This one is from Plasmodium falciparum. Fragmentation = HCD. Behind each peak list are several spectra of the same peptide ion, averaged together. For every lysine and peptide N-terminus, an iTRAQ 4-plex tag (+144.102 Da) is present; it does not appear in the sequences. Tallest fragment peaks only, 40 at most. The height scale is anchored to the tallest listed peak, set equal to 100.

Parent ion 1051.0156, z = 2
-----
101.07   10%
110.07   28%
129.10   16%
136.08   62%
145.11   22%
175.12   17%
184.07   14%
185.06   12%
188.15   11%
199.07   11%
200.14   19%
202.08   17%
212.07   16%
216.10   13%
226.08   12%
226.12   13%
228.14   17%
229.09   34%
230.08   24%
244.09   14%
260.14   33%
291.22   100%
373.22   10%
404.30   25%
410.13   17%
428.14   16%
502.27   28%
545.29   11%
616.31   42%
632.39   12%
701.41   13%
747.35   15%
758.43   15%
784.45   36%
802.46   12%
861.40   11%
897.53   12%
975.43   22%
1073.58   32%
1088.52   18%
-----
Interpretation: DLENMNNIITS[Phospho]NNIK
Confidence: 95%
Modifications: phosphorylation on S11
Molecular formula: C79[13C]6H146N23[15N]2O32PS
Backbone bonds with an ion: 11 of 14
Ion assignments: 291.22 -> y1 | 616.31 -> b4 | 260.14 -> b1 | 502.27 -> b3 | 404.30 -> y2 | 145.11 -> cleaved tag | 975.43 -> b7 | 1088.52 -> b8 | 747.35 -> b5 | 701.41 -> y5-H3PO4 | 632.39 -> y4 | 802.46 -> y6-H3PO4 | 861.40 -> b6 | 373.22 -> b2